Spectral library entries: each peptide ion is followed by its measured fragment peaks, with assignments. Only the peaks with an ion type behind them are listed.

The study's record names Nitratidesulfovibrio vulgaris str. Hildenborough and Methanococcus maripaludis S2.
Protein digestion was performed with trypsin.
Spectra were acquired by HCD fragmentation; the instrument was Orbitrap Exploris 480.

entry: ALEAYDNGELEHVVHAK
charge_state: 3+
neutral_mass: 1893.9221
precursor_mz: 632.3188
mzs: [102.06,110.07,129.10,136.08,147.11,157.13,173.09,183.08,185.13,201.09,207.11,209.10,215.14,218.15,235.11,243.13,279.10,301.12,314.17,350.14,355.21,385.21,454.28,553.35,559.80,608.31,616.83,665.33,665.83,674.34,690.41,746.87,747.36,755.87,782.38,782.87,791.39,801.44,819.45,846.91,855.91,932.54,1061.57,1118.60,1347.67]
intensities: [7,6,4,27,5,100,7,4,53,7,7,3,6,14,4,8,6,3,20,3,20,5,16,8,12,3,26,3,9,32,18,4,6,28,3,10,36,3,12,17,24,16,5,10,7]
ion: ["imm E","imm H","y1-H2O","imm Y","y1","a2","int EA-CO","int EA-H2O","b2","int EA","int AY-CO","int HA","int LE-CO","y2","int AY","int LE","int YD","int NGE","b3","int AYD","y3","b4","y4","y5","y10²⁺","y11-NH3²⁺","y11²⁺","y12-H2O²⁺","y12-NH3²⁺","y12²⁺","y6","y13-H2O²⁺","y13-NH3²⁺","y13²⁺","y14-H2O²⁺","y14-NH3²⁺","y14²⁺","y7-H2O","y7","y15-H2O²⁺","y15²⁺","y8","y9","y10","y12"]
ID confidence: confident, 99%

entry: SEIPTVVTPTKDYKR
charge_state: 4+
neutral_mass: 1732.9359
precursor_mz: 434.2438
mzs: [102.06,136.08,171.11,173.13,175.12,181.10,189.09,199.11,201.12,217.08,233.64,280.17,298.18,303.17,330.17,405.73,445.25,454.26,466.28,468.93,495.78,504.78,510.26,528.27,545.31,554.31,581.31,603.85,609.32,627.33,654.37,702.90,709.40,810.45,907.50,1008.56]
intensities: [6,12,26,15,32,12,25,17,14,43,11,8,7,7,16,10,6,100,12,27,6,52,8,6,6,15,23,13,14,9,15,7,19,21,30,6]
ion: ["imm E","imm Y","int PT-CO","int TV-CO","y1","int PT-H2O","a2","int PT","int TV","b2","y3²⁺","int PTV-H2O","int PTV","y7³⁺","b3","y6²⁺","y7-H2O²⁺","y7²⁺","y3","y12³⁺","y8-H2O²⁺","y8²⁺","b5-H2O","b5","y9-H2O²⁺","y9²⁺","y4","y10²⁺","b6-H2O","b6","y11²⁺","y12²⁺","y5","y6","y7","y8"]
ID confidence: confident, 99%